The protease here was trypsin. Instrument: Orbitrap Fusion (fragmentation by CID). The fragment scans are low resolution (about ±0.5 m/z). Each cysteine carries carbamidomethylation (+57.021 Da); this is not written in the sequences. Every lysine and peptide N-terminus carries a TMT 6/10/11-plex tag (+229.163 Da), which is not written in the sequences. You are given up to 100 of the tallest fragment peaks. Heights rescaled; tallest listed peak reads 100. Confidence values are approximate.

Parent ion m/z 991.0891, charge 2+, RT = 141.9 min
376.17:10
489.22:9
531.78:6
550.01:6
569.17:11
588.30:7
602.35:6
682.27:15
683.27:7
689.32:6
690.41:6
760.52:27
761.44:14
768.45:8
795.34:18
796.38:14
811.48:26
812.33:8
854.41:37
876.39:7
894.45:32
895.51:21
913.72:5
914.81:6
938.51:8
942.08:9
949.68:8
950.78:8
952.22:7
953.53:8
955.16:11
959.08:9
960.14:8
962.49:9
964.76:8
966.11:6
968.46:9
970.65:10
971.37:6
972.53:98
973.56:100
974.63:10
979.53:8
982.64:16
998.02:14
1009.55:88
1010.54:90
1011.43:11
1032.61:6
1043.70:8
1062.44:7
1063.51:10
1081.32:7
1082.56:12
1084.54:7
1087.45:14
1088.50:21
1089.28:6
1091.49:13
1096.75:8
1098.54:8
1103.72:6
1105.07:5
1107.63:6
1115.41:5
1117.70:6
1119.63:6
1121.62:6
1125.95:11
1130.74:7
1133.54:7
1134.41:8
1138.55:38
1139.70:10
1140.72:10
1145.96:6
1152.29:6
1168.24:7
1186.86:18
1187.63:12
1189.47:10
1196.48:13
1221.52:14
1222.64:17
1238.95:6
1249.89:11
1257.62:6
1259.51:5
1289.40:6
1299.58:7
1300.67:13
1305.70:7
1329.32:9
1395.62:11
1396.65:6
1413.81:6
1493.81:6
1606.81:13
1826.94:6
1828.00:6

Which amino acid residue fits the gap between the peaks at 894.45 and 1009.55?
The gap equals 115.10 and corresponds to aspartate (D), which has a residue mass of 115.03.

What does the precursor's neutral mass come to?
A neutral mass of 1980.164 Da follows from (m/z − 1.00728) × 2.

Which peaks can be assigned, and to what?
376.17 = y1 +K, 489.22 = y2 +L, 588.30 = y3 +V, 760.52 = y5 +TA, 972.53 = y7 +PD, 1087.45 = y8 +D, 1299.58 = y10 +LV, 569.17 = b3 +PQN, 682.27 = b4 +L, 795.34 = b5 +L, 894.45 = b6 +V, 1009.55 = b7 +D, 1221.52 = b9 +PD, 876.39 = b6-H2O, 1088.50 = b8-H2O, 1305.70 = b10-NH3, 683.27 = b4 iso1, 761.44 = y5 iso1, 895.51 = b6 iso1

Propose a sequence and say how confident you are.
1. PQNLLVDPDTAVLK - confident